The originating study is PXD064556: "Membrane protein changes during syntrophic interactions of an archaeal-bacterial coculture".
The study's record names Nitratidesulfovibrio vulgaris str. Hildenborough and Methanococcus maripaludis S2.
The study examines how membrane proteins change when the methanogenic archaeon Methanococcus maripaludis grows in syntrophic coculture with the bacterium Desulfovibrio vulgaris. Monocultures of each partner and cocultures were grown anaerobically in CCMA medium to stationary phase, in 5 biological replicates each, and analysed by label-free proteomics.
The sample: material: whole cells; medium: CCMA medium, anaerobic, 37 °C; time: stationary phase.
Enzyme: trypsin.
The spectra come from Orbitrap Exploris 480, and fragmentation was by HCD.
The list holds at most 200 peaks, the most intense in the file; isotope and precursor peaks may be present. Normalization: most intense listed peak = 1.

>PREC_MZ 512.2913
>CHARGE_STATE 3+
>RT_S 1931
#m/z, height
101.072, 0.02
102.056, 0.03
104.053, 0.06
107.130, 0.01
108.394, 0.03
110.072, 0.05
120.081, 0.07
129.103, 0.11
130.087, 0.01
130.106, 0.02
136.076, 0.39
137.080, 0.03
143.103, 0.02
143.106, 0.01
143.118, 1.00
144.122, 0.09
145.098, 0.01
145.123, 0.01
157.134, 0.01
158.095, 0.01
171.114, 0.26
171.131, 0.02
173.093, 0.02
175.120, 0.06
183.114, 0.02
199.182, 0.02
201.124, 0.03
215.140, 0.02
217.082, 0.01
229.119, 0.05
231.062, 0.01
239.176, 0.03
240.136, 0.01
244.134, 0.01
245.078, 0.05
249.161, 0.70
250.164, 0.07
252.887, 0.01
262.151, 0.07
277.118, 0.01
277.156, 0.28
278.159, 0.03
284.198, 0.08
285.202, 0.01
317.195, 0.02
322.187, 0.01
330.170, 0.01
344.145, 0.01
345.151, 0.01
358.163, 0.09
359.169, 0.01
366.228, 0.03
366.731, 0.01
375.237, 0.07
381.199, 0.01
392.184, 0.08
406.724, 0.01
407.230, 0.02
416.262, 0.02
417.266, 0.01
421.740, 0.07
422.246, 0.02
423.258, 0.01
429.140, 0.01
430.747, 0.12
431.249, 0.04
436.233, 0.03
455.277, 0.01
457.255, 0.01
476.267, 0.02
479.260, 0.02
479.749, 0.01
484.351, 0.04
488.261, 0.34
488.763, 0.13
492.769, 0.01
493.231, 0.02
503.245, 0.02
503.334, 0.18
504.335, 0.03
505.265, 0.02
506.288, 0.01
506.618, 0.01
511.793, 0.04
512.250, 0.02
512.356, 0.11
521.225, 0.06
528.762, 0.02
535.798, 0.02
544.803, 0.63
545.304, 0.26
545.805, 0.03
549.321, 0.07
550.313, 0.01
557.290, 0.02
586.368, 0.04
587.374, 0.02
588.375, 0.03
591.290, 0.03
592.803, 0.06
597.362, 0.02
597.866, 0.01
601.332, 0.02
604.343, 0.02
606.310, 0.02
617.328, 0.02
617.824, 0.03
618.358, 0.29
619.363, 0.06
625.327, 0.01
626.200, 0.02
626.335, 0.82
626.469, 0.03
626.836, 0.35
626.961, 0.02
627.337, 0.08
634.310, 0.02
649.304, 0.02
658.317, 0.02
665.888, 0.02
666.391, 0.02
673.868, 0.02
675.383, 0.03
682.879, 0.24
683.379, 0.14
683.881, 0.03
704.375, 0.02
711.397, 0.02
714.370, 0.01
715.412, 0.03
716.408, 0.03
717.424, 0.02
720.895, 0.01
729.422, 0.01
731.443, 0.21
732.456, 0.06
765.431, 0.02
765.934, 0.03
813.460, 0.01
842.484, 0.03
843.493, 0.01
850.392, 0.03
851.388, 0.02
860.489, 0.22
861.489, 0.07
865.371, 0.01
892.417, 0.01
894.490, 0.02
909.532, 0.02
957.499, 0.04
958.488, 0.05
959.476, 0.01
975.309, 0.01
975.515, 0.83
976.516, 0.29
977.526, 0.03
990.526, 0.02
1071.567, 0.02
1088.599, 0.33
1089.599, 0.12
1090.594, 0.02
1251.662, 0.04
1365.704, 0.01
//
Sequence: GIIYIDEIDKISR
ID confidence: 0.99
PTMs: none | Formula: C69H115N17O22 | Monoisotopic mass: 1533.8403 Da | Backbone bonds with an ion: 11 of 12 | Observed mass: 1533.852 Da | Order taken from the database: G1-I2
Marked peaks:
102.056,Imm-E
136.076,Imm-Y
137.080,Imm-Y isotope
143.118,a2
144.122,a2 isotope
145.123,a2 2nd isotope
158.095,y1-NH3
171.114,b2
175.120,y1
183.114,int IS-H2O
201.124,int IS
217.082,int DE-CO
229.119,int ID
245.078,int DE
249.161,int IY-CO
250.164,int IY-CO isotope
262.151,y2
277.156,int IY
278.159,int IY isotope
284.198,b3
285.202,b3 isotope
358.163,int IDE
359.169,int IDE isotope
366.228,y6++
366.731,y6++ isotope
375.237,y3
392.184,int YID
421.740,y7-H2O++
422.246,y7-H2O++ isotope
430.747,y7++
431.249,y7++ isotope
479.260,y8-H2O++
479.749,y8-NH3++
488.261,y8++
488.763,y8++ isotope
503.334,y4
504.335,y4 isotope
505.265,int IYID
506.288,parent-H2O+++
506.618,parent-NH3+++
521.225,int YIDE
535.798,y9-H2O++
544.803,y9++
545.304,y9++ isotope
545.805,y9++ 2nd isotope
601.332,y5-NH3
617.328,y10-H2O++
617.824,y10-NH3++
618.358,y5
619.363,y5 isotope
626.335,y10++
626.836,y10++ isotope
627.337,y10++ 2nd isotope
673.868,y11-H2O++
682.879,y11++
683.379,y11++ isotope
683.881,y11++ 2nd isotope
731.443,y6
842.484,y7-H2O
843.493,y7-H2O isotope
860.489,y7
861.489,y7 isotope
957.499,y8-H2O
958.488,y8-NH3
975.515,y8
976.516,y8 isotope
977.526,y8 2nd isotope
1071.567,y9-NH3
1088.599,y9
1089.599,y9 isotope
1090.594,y9 2nd isotope
1251.662,y10
Probable second peptide in the scan: GIDDLAQHYLAKEGIVAAR (4+), giving y3 317.195, y4 416.262, y6 586.368, y7 715.412